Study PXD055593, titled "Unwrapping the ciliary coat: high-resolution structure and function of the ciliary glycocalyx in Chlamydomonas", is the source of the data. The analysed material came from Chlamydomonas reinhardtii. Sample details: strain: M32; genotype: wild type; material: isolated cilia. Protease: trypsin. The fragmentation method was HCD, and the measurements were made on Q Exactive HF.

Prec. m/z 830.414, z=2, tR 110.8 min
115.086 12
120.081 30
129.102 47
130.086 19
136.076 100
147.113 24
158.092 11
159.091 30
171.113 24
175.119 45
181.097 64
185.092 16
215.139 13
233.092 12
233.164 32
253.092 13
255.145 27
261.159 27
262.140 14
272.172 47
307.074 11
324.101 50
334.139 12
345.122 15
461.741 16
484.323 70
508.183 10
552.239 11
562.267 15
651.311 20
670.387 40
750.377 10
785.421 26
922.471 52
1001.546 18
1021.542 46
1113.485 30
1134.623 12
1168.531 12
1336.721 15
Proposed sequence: YC(+57.02)TTIVHDADLVPR
Probability correct: 99%
Molecular formula: C72H114N20O23S
Matched intensity: 54%
Protein match: Fungal lipase-type domain-containing protein (CHLRE_09g390615v5, A0A2K3DE56)
Neutral mass: 1658.813 Da
Cleavage: one end was not made by the enzyme
Order taken from the database: Y1-C2, A9-D10, L11-V12
Marked peaks: 136.076 = imm(Y), 484.323 = y4, 922.471 = y8, 324.101 = b2, 272.172 = y2, 1021.542 = y9, 175.119 = y1, 670.387 = y6, 255.145 = y2-NH3, 785.421 = y7, 461.741 = y8 2+, 1336.721 = y12, 253.092 = int(HD), 215.139 = int(TI), 1134.623 = y10, 158.092 = y1-NH3, 508.183 = b4-H2O